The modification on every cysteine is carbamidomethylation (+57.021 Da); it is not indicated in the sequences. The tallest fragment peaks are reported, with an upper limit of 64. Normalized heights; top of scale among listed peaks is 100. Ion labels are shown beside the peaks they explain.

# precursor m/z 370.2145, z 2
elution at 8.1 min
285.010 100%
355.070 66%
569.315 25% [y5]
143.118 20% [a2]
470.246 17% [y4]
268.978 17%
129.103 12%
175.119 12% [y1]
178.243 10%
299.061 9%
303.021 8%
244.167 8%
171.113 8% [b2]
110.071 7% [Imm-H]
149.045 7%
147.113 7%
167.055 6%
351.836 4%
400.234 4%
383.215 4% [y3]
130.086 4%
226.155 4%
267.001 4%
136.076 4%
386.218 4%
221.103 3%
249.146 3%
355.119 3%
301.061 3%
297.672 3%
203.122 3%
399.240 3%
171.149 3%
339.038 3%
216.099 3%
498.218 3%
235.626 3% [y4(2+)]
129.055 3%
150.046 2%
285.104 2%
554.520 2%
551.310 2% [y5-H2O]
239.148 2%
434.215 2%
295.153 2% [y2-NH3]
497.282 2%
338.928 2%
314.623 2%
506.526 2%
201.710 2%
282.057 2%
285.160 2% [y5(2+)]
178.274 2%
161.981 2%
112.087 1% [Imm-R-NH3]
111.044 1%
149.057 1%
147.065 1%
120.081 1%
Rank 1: AVVSAHR
Confidence: 0.75
Precursor neutral mass: 738.414 Da

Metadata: Species sampled: Moorella thermoacetica ATCC 39073. Recorded for this sample: strain: ATCC 39073. Cleavage enzyme: trypsin. Run on Orbitrap Fusion Lumos, fragmented with HCD.